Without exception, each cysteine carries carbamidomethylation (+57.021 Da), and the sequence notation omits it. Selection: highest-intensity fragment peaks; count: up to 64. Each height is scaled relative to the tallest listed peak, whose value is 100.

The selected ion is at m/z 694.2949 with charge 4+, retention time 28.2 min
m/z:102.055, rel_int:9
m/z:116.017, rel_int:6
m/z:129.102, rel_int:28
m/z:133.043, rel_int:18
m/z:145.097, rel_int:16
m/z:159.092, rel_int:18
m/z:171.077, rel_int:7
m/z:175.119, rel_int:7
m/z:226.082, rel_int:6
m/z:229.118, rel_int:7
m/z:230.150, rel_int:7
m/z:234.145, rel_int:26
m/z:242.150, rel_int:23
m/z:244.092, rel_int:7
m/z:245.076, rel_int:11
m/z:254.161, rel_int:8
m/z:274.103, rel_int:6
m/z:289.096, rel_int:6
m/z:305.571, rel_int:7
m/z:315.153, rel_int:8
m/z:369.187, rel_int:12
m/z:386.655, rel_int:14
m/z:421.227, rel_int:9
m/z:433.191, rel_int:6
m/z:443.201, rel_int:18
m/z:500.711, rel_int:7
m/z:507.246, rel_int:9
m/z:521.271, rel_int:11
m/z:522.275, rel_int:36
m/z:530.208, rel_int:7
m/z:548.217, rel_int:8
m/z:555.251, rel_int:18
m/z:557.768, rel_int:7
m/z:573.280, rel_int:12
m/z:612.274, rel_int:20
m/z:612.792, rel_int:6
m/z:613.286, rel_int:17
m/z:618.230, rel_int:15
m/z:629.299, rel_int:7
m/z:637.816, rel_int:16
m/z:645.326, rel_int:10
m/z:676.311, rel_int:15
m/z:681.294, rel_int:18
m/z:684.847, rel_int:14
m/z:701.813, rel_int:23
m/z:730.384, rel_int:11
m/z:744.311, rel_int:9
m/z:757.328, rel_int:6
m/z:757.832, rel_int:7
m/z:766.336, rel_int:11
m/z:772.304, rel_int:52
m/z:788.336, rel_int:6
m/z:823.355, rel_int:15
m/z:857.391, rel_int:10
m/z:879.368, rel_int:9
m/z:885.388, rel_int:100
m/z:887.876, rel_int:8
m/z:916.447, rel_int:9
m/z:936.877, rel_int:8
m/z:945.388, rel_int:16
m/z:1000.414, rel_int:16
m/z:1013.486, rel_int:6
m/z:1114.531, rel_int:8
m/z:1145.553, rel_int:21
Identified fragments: 175.119 is y1+, 618.230 is y5+, 788.336 is y7+, 1013.486 is y9+, 507.246 is y9++, 1114.531 is y10+, 557.768 is y10++, 701.813 is y12++, 766.336 is y13++, 823.355 is y14++, 887.876 is y15++, 254.161 is b2+, 369.187 is b3+, 555.251 is b5+, 612.274 is b6+, 772.304 is b7+, 386.655 is b7++, 885.388 is b8+, 443.201 is b8++, 1000.414 is b9+, 500.711 is b9++, 945.388 is b16++, 612.792 is y11-H2O++, 613.286 is y11-NH3++, 757.328 is y13-H2O++, 879.368 is y15-NH3++, 936.877 is b16-NH3++, 744.311 is a7+, 857.391 is a8+, 226.082 is internal EN-H2O, 229.118 is internal ID, 230.150 is internal TK, 244.092 is internal EN, 245.076 is internal DE, 289.096 is internal CQ, 102.055 is immonium E, 133.043 is immonium C(cam), 757.832 is y13-H2O++ isotope
Sequence: RPDGEGCIDENECQTKPGICEN(-17.03)GR
Estimated confidence: 0.70
Neutral mass: 2773.150 Da

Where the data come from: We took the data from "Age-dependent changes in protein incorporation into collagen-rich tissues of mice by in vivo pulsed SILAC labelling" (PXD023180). The origin of the sample is Mus musculus. Conditions of this sample: treatment: pulsed SILAC heavy lysine diet. Proteolysis: trypsin. Note that fragmentation was by HCD.